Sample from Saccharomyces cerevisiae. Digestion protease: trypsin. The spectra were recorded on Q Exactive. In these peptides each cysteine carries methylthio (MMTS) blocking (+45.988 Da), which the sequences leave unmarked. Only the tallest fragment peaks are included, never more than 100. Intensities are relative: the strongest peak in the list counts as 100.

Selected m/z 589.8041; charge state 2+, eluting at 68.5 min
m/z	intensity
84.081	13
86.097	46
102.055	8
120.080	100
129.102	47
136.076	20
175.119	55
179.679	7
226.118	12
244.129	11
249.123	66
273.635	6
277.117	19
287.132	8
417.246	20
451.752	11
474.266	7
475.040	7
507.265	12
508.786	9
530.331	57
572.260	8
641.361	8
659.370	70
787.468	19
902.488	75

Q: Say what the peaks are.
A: 84.081 [K-NH3 immonium] | 86.097 [L/I immonium] | 102.055 [E immonium] | 120.080 [F immonium] | 175.119 [y(1)] | 244.129 [int DK] | 249.123 [a(2)] | 277.117 [b(2)] | 287.132 [y(2)-NH3] | 417.246 [y(3)] | 451.752 [y(7)^2+] | 507.265 [y(8)-H2O^2+] | 530.331 [y(4)] | 641.361 [y(5)-H2O] | 659.370 [y(5)] | 787.468 [y(6)] | 902.488 [y(7)]

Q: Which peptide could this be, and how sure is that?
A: FEDKELLER (confidence 0.99)